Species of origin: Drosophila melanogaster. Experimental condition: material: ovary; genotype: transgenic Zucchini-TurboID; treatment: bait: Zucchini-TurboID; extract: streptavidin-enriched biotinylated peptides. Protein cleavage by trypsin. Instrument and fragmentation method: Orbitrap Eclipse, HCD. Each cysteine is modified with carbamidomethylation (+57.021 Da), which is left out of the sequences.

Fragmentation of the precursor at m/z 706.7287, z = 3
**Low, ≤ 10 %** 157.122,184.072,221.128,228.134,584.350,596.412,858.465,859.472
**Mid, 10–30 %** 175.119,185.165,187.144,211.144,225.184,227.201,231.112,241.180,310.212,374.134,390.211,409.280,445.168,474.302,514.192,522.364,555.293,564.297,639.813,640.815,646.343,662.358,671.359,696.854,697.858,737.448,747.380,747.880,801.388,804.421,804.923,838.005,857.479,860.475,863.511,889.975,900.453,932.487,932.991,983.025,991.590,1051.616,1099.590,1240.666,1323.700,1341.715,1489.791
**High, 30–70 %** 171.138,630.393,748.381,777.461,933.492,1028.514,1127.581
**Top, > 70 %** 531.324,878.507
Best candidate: (-17.03)-QFDASIRVQVLTFVGSLVR
Match probability: 0.99
Other candidates: none close
Mods: cyclisation to pyroglutamate on the N-terminus | Chemical formula: C97H156N26O27 | Precursor mass error: +0.4 ppm | Bonds covered: 13 of 18 | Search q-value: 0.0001 | Observed mass: 2117.164 Da | Stretches of unproven order: Q1-D3, S5-I6, S16-V18
Fragment assignments: 175.119 -> y1+ | 474.302 -> y4+ | 531.324 -> y5+ | 630.393 -> y6+ | 777.461 -> y7+ | 878.507 -> y8+ | 991.590 -> y9+ | 737.448 -> y13++ | 374.134 -> b3+ | 445.168 -> b4+ | 801.388 -> b7+ | 900.453 -> b8+ | 1028.514 -> b9+ | 1127.581 -> b10+ | 564.297 -> b10++ | 1240.666 -> b11+ | 1341.715 -> b12+ | 671.359 -> b12++ | 514.192 -> b5-H2O+ | 555.293 -> b10-H2O++ | 1323.700 -> b12-H2O+ | 662.358 -> b12-H2O++ | 231.112 -> a2+ | 1099.590 -> a10+ | 228.134 -> internal-VQ